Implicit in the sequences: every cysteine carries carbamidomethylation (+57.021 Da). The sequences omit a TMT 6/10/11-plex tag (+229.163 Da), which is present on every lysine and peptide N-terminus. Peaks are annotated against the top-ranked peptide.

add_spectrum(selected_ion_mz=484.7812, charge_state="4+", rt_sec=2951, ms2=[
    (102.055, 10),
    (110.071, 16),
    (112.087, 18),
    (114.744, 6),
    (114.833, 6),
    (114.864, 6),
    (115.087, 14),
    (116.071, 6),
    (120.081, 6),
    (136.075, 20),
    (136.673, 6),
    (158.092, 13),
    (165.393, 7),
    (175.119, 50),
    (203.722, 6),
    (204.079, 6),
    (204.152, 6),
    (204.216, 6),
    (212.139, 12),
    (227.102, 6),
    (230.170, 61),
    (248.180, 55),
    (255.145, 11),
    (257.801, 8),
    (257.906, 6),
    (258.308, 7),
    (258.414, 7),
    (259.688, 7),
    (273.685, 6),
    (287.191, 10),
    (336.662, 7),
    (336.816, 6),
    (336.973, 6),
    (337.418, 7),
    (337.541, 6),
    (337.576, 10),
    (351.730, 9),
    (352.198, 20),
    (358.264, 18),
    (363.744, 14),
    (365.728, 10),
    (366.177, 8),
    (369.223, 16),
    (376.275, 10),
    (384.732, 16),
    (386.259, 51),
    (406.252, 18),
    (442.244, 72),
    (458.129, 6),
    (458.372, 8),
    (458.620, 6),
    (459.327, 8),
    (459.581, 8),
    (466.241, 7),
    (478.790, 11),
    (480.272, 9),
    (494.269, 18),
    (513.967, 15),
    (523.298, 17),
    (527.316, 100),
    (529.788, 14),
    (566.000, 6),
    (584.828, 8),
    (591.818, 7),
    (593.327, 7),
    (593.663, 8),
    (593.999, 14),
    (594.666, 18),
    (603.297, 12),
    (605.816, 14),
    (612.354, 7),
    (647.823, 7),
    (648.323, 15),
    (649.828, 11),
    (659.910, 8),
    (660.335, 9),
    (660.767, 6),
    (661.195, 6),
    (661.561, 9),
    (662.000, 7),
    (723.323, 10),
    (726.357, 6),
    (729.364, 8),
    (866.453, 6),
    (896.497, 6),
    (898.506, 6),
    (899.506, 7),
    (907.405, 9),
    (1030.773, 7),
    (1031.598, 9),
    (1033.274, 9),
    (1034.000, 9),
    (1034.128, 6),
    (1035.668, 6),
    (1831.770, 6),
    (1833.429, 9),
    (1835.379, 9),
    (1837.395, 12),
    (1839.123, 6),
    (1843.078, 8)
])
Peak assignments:
y1 175.12
y3 369.22
y4^2 363.74
y6^2 478.79
y7^2 527.32
y8^2 584.83
b1 287.19
b2 386.26
b4 612.35
b5^2 384.73
b6^2 442.24
b9^2 605.82
b10^3 523.30
y1-NH3 158.09
y2-NH3 255.15
y3-NH3 352.20
b6-NH3 866.45
a2 358.26
E immonium 102.06
R-NH3 immonium 112.09
whole tag 230.17
Potential peptides:
  GVPERDPTEKPPR (confidence 99%)
Molecular formula: C79[13C]8H144N22[15N]2O25
Theoretical neutral mass: 1935.0944 Da
Share of listed intensity explained: 43%
Cleavages seen: 9 of 12
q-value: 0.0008
Residues the ladder does not order: P3-E4, T8-E9

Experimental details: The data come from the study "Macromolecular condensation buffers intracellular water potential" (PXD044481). The analysed material came from Mus musculus. Sample details: material: primary lung fibroblasts; tmt channels: control, hypoosmotic, hyperosmotic, low temperature, high temperature (duplicates) mixed in one run. The protein sample was treated with trypsin for digestion. Instrument: Q Exactive, HCD.